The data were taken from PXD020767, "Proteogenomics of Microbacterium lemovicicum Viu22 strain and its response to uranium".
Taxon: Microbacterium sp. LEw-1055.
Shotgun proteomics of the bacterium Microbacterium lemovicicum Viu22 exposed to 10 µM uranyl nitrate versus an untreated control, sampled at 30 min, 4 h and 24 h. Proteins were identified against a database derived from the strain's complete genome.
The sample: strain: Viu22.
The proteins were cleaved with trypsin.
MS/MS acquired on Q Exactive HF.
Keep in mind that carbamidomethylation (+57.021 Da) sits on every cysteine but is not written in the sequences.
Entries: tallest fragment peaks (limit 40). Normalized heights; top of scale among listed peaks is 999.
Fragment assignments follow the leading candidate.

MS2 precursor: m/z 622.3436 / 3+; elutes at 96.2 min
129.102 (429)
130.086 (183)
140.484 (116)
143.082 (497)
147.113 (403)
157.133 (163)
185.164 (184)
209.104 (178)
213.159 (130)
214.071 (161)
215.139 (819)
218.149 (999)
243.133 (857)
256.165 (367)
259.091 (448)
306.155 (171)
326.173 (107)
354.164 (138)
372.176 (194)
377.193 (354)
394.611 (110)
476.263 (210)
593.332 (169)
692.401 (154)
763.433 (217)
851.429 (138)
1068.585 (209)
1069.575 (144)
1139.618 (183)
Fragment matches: y1 +K 147.113 | y2 +A 218.149 | y5 +FLD 593.332 | y6 +V 692.401 | y7 +A 763.433 | y10 +PAH 1068.585 | y11 +A 1139.618 | b2 +AA 143.082 | b3 +L 256.165 | y1-H2O 129.102 | y1-NH3 130.086 | int. LV-CO 185.164 | int. AH 209.104 | int. LV 213.159 | int. LE-CO 215.139 | int. LE 243.133 | int. EE 259.091 | int. PAH 306.155 | int. LEE-H2O 354.164 | int. LEE 372.176 | int. APAH 377.193 | int. PAHAV 476.263
Proposed sequence: AALEELVAPAHAVFLDAK
How sure: firm, 99%
Other candidates: none
Mods: none
Chemical formula: C86H137N21O25
Calculated monoisotopic mass: 1864.0094 Da
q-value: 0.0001
Stretches of unproven order: E4-V7, P9-H11, F14-D16